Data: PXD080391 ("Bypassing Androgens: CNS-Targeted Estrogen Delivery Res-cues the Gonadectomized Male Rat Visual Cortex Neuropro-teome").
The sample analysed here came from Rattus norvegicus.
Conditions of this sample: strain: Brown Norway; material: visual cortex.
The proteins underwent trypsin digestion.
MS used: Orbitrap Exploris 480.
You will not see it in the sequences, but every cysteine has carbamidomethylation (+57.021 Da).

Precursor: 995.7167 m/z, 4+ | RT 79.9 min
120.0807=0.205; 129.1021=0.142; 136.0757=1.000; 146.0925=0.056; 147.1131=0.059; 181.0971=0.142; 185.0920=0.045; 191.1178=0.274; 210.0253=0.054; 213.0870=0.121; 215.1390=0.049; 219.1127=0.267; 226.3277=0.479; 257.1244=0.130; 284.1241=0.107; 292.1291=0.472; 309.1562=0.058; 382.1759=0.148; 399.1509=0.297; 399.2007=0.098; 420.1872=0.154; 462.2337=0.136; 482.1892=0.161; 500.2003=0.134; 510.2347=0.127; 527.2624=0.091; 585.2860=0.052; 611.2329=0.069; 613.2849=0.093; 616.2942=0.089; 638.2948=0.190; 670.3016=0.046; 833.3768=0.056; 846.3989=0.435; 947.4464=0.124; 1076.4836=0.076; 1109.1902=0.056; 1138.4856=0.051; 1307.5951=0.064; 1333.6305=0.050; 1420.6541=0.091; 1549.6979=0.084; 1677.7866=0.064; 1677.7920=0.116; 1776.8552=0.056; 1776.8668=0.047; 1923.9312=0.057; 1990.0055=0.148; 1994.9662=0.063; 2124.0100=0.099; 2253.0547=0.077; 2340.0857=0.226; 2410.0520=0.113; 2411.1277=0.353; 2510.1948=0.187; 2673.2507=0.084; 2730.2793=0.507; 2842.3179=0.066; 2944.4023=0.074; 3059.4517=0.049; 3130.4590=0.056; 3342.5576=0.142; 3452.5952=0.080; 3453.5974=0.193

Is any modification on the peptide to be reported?
No.

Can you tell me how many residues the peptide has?
35 residues in total.

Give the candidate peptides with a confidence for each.
AFYQQPDADTIGYVASEEAFVKESKEETPGTEWEK (prob. 99%)

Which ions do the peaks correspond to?
y1 +K 147.1131, y3 +WE 462.2337, y7 846.3989, y8 +T 947.4464, y9 +E 1076.4836, y11 +KE 1333.6305, y12 +S 1420.6541, y13 +E 1549.6979, y14 +K 1677.7920, y15 +V 1776.8668, y16 +F 1923.9312, y17 +A 1994.9662, y18 +E 2124.0100, y19 +E 2253.0547, y20 +S 2340.0857, y21 +A 2411.1277, y22 +V 2510.1948, y23 +Y 2673.2507, y24 +G 2730.2793, y26 +TI 2944.4023, y27 +D 3059.4517, y28 +A 3130.4590, y30 +PD 3342.5576, b2 +AF 219.1127, b3 +Y 382.1759, b4 +Q 510.2347, b5 +Q 638.2948, b12 1307.5951, y1-H2O 129.1021, y31-H2O 3452.5952, y31-NH3 3453.5974, a2 191.1178, internal PD-CO 185.0920, internal PD 213.0870, internal TI 215.1390, internal QQ 257.1244, internal PDA 284.1241, internal YQ 292.1291, internal PDAD 399.1509, internal YQQ 420.1872, internal PDADT 500.2003, internal PDADTI 613.2849, imm(F) 120.0807, imm(Y) 136.0757

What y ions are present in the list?
y1, y3, y7, y8, y9, y11, y12, y13, y14, y15, y16, y17, y18, y19, y20, y21, y22, y23, y24, y26, y27, y28 and y30.

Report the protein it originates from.
Clathrin light chain B (Cltb, P08082), residues 160 to 194.